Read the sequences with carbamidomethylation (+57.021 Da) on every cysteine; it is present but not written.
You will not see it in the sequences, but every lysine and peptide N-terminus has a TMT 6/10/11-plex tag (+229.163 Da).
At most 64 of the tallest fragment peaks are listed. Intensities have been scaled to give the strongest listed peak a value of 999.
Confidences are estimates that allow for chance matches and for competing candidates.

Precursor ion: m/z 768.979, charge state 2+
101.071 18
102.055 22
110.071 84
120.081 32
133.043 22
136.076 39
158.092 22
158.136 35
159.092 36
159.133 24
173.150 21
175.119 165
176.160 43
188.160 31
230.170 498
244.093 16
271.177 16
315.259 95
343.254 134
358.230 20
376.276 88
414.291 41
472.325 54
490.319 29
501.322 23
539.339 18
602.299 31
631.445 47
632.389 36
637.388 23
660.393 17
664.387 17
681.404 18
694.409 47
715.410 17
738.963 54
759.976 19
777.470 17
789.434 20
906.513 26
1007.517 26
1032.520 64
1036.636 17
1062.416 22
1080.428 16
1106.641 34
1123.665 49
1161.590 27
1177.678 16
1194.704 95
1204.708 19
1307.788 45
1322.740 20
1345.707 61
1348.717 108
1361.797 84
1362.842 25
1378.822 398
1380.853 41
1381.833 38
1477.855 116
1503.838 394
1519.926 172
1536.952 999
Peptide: LASYLEKVR
ID confidence: very strong
Could also be: none
Molecular formula: C65[13C]8H123N15[15N]2O18
Calculated monoisotopic mass: 1535.9441 Da
Explained intensity: 50%
Backbone bonds with an ion: 8 of 8
Order not shown by the fragments: none
Ions assigned:
* 175.119 = y1
* 631.445 = y3
* 1036.636 = y6
* 1123.665 = y7
* 1194.704 = y8
* 343.254 = b1
* 414.291 = b2
* 501.322 = b3
* 664.387 = b4
* 777.470 = b5
* 906.513 = b6
* 632.389 = b7^2
* 1362.842 = b8
* 158.092 = y1-NH3
* 1106.641 = y7-NH3
* 1177.678 = y8-NH3
* 315.259 = a1
* 759.976 = parent-H2O^2
* 1536.952 = parent
* 102.055 = immonium E
* 136.076 = immonium Y
* 230.170 = cleaved tag

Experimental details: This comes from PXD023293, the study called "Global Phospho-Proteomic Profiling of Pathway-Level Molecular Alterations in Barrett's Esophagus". The sample was obtained from Homo sapiens. The sample: material: esophageal biopsy; multiplexed: Barrett's esophagus, paired adjacent normal and non-Barrett's control biopsies. Digestion: trypsin. Measurements were performed with Q Exactive HF-X as the instrument. The peak lists were processed by MaxQuant, which moves fragments of known charge to their 1+ m/z.